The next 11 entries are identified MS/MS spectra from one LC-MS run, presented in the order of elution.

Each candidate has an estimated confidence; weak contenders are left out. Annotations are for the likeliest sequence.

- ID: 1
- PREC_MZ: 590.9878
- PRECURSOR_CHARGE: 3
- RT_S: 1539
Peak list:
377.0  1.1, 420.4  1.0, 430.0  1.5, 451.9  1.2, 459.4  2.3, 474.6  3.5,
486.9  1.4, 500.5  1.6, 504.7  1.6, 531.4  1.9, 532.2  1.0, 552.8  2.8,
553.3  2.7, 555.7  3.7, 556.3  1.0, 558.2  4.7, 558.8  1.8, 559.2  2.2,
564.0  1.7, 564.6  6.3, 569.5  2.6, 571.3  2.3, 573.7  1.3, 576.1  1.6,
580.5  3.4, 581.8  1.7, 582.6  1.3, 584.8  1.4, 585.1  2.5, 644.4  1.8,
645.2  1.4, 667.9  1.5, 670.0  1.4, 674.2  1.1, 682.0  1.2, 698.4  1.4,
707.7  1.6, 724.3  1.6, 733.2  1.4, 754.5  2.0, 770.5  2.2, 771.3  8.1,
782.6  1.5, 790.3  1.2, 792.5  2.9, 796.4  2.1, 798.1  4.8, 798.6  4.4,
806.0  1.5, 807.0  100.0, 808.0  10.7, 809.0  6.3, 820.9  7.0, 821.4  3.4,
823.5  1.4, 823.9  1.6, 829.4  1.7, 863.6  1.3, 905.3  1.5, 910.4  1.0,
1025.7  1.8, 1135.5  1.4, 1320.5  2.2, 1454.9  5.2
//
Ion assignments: 580.5 y(2)+, 1320.5 b(8)+, 585.1 parent-H2O+++
Leading candidate: [TMTpro]-TREQENEEK[TMTpro]
Confidence: 0.90
Theoretical neutral mass: 1769.9405 Da | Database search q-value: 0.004 | Organism: Mus musculus | Stretches of unproven order: T1-E7

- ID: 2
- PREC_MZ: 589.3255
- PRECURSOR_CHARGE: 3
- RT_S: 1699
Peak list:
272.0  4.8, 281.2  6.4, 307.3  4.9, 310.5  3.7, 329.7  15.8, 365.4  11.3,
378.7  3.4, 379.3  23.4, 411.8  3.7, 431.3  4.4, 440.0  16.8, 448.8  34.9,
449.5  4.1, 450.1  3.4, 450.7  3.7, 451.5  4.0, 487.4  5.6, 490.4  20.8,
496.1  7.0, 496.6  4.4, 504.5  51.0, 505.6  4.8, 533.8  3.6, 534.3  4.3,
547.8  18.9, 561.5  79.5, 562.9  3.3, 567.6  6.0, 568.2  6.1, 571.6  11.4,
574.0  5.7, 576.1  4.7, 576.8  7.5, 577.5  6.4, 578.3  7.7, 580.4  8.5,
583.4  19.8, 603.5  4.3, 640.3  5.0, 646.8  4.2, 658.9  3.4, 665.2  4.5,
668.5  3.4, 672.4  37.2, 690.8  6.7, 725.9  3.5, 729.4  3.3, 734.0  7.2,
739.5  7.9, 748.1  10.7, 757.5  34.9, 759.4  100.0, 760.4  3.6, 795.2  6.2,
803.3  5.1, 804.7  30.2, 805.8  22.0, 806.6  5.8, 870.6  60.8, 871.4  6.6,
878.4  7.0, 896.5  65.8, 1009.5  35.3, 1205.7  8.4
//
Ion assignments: 487.4 y(4)+, 672.4 y(6)+, 759.4 y(7)+, 896.5 y(8)+, 448.8 y(8)++, 1009.5 y(9)+, 1205.7 y(11)+, 603.5 y(11)++, 561.5 b(2)+, 329.7 b(3)++, 757.5 b(4)+, 379.3 b(4)++, 870.6 b(5)+, 504.5 b(6)++, 547.8 b(7)++, 748.1 b(11)++, 583.4 parent-H2O+++, 760.4 y(7)+ M+1
Leading candidate: [TMTpro]-QQPVIHSGQTNPR
Confidence: 0.99
Theoretical neutral mass: 1764.9556 Da | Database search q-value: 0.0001 | Organism: Mus musculus | Stretches of unproven order: Q1-Q2, G8-Q9, T10-N11, P12-R13

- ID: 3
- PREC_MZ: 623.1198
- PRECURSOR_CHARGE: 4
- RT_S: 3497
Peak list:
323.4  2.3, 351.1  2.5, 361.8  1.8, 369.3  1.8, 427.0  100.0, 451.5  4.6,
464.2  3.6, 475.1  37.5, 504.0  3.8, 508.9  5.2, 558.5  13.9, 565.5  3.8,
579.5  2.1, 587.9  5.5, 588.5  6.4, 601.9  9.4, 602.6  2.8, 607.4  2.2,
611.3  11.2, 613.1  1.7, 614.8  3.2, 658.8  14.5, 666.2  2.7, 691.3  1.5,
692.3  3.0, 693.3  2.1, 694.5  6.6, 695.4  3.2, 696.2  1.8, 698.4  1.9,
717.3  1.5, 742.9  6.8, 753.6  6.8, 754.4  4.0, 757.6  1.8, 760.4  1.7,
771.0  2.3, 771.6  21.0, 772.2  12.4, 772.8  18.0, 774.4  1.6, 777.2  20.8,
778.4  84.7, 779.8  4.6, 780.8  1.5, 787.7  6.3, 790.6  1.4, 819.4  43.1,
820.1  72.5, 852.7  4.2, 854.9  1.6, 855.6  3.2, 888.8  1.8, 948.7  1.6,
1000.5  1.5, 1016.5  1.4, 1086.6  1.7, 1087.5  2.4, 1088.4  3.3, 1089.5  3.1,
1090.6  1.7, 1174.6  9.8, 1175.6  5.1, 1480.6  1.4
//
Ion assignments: 1174.6 y(7)+, 587.9 y(7)++, 771.0 y(11)++, 819.4 y(12)++, 852.7 b(2)+, 427.0 b(2)++, 504.0 b(4)++, 601.9 b(6)++, 658.8 b(7)++, 771.6 b(9)++, 820.1 b(10)++, 772.8 b(13)+++, 475.1 y(5)++ or b(3)++, 1175.6 y(7)+ M+1
Leading candidate: [TMTpro]-K[TMTpro]DPGPVIPEPEK[TMTpro]DR
Confidence: 0.99
Theoretical neutral mass: 2488.4471 Da | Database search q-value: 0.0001 | Organism: Mus musculus | Stretches of unproven order: K1-D2, P5-V6, P8-E9, E11-D13

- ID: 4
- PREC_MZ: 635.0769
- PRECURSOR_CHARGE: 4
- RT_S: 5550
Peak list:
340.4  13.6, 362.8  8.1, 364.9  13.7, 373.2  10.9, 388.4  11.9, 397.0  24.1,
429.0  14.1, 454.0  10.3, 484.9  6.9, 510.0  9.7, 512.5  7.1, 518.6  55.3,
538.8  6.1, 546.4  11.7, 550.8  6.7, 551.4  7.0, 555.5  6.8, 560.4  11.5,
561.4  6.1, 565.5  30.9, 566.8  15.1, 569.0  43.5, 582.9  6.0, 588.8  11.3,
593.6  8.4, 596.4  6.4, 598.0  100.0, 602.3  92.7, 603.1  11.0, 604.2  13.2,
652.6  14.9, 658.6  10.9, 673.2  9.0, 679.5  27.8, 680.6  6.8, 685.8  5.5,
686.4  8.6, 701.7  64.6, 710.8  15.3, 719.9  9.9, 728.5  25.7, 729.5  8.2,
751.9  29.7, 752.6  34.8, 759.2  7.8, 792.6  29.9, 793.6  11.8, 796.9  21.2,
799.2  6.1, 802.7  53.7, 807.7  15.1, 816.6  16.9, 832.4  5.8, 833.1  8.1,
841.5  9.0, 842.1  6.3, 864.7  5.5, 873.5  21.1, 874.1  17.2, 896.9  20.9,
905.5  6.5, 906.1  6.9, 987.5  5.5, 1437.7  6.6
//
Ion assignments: 565.5 y(2)+, 728.5 y(3)+, 364.9 y(3)++, 429.0 y(4)++, 673.2 y(8)++, 701.7 y(9)++, 751.9 y(10)++, 816.6 y(11)++, 873.5 y(12)++, 679.5 b(3)+, 792.6 b(4)+, 397.0 b(4)++, 454.0 b(5)++, 518.6 b(6)++, 569.0 b(7)++, 1437.7 b(10)+, 841.5 b(12)++, 905.5 b(13)++, 807.7 y(11)-H2O++, 864.7 y(12)-H2O++, 759.2 b(11)-H2O++, 680.6 b(3)+ M+1, 729.5 y(3)+ M+1, 793.6 b(4)+ M+1
Leading candidate: [TMTpro]-TC[Carbamidomethyl]LLNETGDEPFQYK[TMTpro]N
Confidence: 0.99
Theoretical neutral mass: 2536.2765 Da | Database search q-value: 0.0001 | Stretches of unproven order: T1-L3, D9-E10, P11-F12, K15-N16

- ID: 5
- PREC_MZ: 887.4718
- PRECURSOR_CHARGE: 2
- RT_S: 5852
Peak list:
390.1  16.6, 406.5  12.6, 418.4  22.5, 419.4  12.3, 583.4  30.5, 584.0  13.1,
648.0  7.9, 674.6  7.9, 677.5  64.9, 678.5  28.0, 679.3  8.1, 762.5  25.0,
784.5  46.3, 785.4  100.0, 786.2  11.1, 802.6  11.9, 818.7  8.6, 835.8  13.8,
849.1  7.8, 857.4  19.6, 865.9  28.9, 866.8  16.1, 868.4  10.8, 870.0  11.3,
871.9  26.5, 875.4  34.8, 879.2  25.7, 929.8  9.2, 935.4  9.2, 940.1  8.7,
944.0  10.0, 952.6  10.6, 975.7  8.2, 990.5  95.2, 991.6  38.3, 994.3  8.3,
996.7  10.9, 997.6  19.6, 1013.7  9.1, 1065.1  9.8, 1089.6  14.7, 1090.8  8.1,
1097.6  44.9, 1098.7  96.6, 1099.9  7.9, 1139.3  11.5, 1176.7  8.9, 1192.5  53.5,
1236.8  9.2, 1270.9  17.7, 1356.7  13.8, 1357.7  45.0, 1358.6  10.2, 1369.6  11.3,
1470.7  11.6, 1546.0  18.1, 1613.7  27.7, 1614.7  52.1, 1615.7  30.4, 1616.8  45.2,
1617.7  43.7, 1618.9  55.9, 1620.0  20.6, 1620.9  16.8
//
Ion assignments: 784.5 y(6)+, 996.7 y(8)+, 1097.6 y(9)+, 1356.7 y(12)+, 418.4 b(1)+, 677.5 b(4)+, 875.4 b(6)+, 990.5 b(7)+, 1089.6 b(8)+, 1236.8 b(9)+, 857.4 b(6)-H2O+, 678.5 b(4)+ M+1, 991.6 b(7)+ M+1, 1090.8 b(8)+ M+1
Leading candidate: [TMTpro]-LSGDTPDVFISYR
Confidence: 0.99
Theoretical neutral mass: 1772.9270 Da | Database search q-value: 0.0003 | Organism: Mus musculus | Stretches of unproven order: S2-D4, I10-R13

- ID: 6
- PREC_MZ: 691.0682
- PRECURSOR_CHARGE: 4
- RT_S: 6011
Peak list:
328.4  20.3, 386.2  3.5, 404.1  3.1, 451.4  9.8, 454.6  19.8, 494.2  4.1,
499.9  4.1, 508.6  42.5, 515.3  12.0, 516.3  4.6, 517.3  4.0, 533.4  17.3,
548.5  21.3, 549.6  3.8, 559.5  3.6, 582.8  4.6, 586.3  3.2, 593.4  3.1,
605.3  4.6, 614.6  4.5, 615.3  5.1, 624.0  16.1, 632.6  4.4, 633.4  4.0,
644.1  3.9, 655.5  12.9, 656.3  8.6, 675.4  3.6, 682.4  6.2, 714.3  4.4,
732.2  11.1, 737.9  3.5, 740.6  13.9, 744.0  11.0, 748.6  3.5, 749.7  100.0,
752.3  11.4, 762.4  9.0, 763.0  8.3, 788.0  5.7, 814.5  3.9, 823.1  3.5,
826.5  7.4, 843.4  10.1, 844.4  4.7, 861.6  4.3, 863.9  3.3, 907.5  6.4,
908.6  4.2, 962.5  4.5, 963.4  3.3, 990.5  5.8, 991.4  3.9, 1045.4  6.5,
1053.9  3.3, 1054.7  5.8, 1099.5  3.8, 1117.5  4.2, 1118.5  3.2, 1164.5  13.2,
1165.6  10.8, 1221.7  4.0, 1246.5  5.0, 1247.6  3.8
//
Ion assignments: 451.4 y(1)+, 508.6 y(2)+, 655.5 y(3)+, 328.4 y(3)++, 749.7 y(11)++, 823.1 y(12)++, 533.4 b(4)+, 1117.5 b(9)+, 515.3 b(4)-H2O+, 624.0 b(10)-H2O++, 516.3 b(4)-H2O+ M+1, 1118.5 b(9)+ M+1
Leading candidate: [Acetyl]-METEQPEETFPNTETNGEFGK[TMTpro]
Confidence: 0.90
Theoretical neutral mass: 2760.2397 Da | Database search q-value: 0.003 | Organism: Mus musculus | Stretches of unproven order: M1-E4, Q5-T9, P11-E18

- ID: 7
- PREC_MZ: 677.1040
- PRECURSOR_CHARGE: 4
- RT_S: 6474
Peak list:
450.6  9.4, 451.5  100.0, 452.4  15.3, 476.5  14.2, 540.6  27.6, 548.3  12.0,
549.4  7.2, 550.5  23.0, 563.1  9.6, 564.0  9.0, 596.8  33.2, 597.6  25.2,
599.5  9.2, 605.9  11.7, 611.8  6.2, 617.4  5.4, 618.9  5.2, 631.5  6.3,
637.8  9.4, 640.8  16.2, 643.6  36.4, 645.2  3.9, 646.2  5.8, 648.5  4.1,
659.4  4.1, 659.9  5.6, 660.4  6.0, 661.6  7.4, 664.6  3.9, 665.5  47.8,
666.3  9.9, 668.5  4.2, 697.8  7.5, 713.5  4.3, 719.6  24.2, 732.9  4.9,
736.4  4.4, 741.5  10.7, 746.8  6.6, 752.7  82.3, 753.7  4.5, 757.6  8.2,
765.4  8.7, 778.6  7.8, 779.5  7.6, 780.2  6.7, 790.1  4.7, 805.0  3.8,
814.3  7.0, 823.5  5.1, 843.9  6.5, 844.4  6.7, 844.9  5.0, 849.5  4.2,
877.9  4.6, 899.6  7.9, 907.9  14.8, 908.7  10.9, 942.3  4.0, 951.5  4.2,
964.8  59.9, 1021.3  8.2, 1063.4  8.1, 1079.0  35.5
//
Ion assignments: 451.5 y(1)+, 550.5 y(2)+, 665.5 y(3)+, 778.6 y(4)+, 757.6 y(10)++, 548.3 b(2)+, 823.5 b(4)+, 951.5 b(5)+, 640.8 b(8)++, 907.9 b(12)++, 964.8 b(13)++, 1021.3 b(14)++, 1079.0 b(15)++, 452.4 y(1)+ M+1, 666.3 y(3)+ M+1
Leading candidate: [TMTpro]-DQM[Oxidation]QQQLSDYEQLLDVK[TMTpro]
Confidence: 0.99
Theoretical neutral mass: 2704.3875 Da | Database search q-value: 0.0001 | Organism: Mus musculus | Stretches of unproven order: D1-Q2, M3-Q4, Q6-L7, D9-Q12

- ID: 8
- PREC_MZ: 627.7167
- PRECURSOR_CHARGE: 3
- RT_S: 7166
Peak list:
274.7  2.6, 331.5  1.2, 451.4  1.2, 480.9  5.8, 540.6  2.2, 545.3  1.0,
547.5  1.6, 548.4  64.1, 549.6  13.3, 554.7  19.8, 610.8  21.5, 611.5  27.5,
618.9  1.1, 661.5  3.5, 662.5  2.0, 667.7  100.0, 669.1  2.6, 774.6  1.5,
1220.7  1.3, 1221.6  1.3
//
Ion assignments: 451.4 y(1)+, 548.4 y(2)+, 274.7 y(2)++, 661.5 y(3)+, 774.6 y(4)+, 554.7 b(7)++, 1220.7 b(8)+, 667.7 b(9)++, 610.8 y(8)++ or b(8)++, 549.6 y(2)+ M+1
Leading candidate: [TMTpro]-DIELQGFLIPK[TMTpro]
Confidence: 0.99
Theoretical neutral mass: 1880.1268 Da | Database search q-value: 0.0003 | Organism: Mus musculus | Stretches of unproven order: D1-F7

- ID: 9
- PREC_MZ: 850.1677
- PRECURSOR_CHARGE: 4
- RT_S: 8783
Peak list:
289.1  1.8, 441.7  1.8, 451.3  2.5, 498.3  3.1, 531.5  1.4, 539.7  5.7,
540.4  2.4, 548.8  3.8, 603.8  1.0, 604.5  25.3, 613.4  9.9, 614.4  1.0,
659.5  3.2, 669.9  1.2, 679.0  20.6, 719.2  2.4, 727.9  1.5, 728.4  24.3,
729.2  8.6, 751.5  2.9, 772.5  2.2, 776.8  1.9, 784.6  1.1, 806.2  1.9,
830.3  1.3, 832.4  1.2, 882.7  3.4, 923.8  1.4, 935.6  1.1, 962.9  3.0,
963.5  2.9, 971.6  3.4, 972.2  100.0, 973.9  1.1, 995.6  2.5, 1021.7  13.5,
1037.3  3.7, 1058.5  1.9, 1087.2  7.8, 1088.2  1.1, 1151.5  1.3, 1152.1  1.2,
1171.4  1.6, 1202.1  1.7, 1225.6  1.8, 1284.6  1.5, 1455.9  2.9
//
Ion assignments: 659.5 y(5)+, 772.5 y(6)+, 972.2 y(17)++, 1021.7 y(18)++, 1087.2 y(19)++, 751.5 b(4)+, 882.7 b(5)+, 995.6 b(6)+, 613.4 b(8)++, 679.0 b(9)++, 1455.9 b(10)+, 728.4 b(10)++, 604.5 b(3)-H2O+
Leading candidate: [TMTpro]-VMSEMLTEMVPGQEDSSDLELLQELNR
Confidence: 0.90
Theoretical neutral mass: 3396.6423 Da | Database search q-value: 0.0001 | Organism: Mus musculus | Stretches of unproven order: V1-E4, T7-E8, P11-L21, Q23-R27

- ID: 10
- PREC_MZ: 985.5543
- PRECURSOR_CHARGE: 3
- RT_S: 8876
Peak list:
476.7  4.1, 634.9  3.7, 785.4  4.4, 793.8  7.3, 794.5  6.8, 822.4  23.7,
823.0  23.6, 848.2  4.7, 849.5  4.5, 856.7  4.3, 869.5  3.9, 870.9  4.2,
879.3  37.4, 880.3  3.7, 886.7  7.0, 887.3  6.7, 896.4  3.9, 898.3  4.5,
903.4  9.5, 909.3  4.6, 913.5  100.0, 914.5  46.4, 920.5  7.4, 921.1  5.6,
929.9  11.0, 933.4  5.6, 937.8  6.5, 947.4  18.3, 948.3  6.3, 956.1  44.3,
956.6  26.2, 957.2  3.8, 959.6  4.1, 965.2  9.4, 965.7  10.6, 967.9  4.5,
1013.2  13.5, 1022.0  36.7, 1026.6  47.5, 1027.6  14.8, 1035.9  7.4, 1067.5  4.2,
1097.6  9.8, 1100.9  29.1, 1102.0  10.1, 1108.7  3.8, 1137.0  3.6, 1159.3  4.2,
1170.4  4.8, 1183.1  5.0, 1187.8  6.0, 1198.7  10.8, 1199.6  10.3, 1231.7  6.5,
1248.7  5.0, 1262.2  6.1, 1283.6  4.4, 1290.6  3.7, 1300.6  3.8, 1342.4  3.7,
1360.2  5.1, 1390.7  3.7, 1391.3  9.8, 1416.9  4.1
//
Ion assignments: 913.5 y(8)+, 1026.6 y(9)+, 1097.6 y(10)+, 1198.7 y(11)+, 886.7 b(5)+, 1100.9 b(7)+, 1187.8 b(8)+, 822.4 b(13)++, 879.3 b(14)++, 929.9 b(15)++, 965.2 b(16)++, 1022.0 b(17)++, 1248.7 b(21)++, 956.1 b(16)-H2O++, 914.5 y(8)+ M+1, 1027.6 y(9)+ M+1, 1102.0 b(7)+ M+1, 1199.6 y(11)+ M+1
Leading candidate: [TMTpro]-LLNLQTLSLDGNGLTALPDELGNLR
Confidence: 0.90
Theoretical neutral mass: 2953.6409 Da | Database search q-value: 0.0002 | Organism: Mus musculus | Stretches of unproven order: L1-Q5, T6-L7, L9-G13, P18-L21, G22-R25

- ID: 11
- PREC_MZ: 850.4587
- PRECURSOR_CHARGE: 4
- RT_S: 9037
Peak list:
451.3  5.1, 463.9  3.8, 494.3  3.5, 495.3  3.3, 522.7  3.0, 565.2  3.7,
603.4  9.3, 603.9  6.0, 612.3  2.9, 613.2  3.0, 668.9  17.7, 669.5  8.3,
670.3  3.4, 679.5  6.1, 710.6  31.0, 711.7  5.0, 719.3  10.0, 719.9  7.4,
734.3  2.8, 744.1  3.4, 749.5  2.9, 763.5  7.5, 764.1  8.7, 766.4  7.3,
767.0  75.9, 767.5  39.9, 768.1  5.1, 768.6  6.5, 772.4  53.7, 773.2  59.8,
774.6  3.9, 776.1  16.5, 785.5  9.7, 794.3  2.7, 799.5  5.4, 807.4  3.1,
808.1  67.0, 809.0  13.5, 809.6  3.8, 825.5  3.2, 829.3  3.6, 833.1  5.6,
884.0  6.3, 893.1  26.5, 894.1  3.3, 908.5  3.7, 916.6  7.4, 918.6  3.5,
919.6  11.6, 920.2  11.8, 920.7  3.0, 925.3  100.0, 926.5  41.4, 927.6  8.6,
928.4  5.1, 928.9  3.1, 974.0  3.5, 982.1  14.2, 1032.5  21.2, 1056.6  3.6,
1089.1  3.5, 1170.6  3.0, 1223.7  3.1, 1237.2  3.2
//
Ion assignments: 451.3 y(1)+, 679.5 y(3)+, 1056.6 y(6)+, 772.4 y(10)++, 808.1 y(11)++, 925.3 y(13)++, 1032.5 y(15)++, 1237.2 y(19)++, 1223.7 b(9)+, 668.9 b(10)++, 719.3 b(11)++, 776.1 b(12)++, 893.1 b(14)++, 603.4 b(3)-H2O+, 908.5 b(6)-H2O+, 767.0 b(12)-H2O++, 919.6 b(15)-H2O++
Leading candidate: [TMTpro]-SQTTGFPSLITIFSAPNYLDVYNNK[TMTpro]
Confidence: 0.90
Theoretical neutral mass: 3397.8055 Da | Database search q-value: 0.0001 | Stretches of unproven order: S1-F6, P7-L9, F13-S14, P16-L19, D20-Y22

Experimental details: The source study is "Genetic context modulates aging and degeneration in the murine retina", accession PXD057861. Source organism: Mus musculus. Conditions of this sample: material: retina; mixed conditions: nine mouse strains at 4, 12 and 18 months, both sexes, plus pooled carrier channel. The digest was prepared with trypsin. Spectra were recorded on Orbitrap Eclipse using CID fragmentation. MS2 resolution: low (0.5 m/z tolerance).